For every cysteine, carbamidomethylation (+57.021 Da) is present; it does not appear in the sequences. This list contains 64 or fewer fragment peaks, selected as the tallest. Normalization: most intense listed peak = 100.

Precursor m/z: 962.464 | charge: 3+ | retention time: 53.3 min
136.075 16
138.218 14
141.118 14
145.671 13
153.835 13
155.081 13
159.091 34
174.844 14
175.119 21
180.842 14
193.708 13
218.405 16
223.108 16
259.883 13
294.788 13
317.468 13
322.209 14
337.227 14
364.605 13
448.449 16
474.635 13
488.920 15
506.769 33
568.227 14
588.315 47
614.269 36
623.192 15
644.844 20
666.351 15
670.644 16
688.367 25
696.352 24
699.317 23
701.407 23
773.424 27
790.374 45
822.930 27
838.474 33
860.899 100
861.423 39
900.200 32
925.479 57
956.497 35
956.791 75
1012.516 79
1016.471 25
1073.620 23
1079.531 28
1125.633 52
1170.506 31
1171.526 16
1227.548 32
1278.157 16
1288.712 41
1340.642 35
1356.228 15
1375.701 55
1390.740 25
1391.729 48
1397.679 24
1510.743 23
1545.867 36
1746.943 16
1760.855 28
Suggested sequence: (ac)-NWRDPDQTDGLGLSYLSSHIANVER, 90%
Intensity explained: 41% | Cleavages seen: 12 of 24 | Species: Homo sapiens | Observed mass: 2884.370 Da
Fragment assignments: imm Y 136.075, imm W 159.091, y1 175.119, y9²⁺ 506.769, y5 588.315, b4 614.269, y11²⁺ 644.844, y12²⁺ 688.367, b12²⁺ 699.317, y6 701.407, y14²⁺ 773.424, b14-H2O²⁺ 790.374, y7 838.474, y8 925.479, precursor-NH3³⁺ 956.791, y9 1012.516, y20-NH3²⁺ 1079.531, b9 1170.506, y12 1375.701

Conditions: The sample under study is from Homo sapiens. The proteins had been digested by trypsin. Fragmentation method: HCD.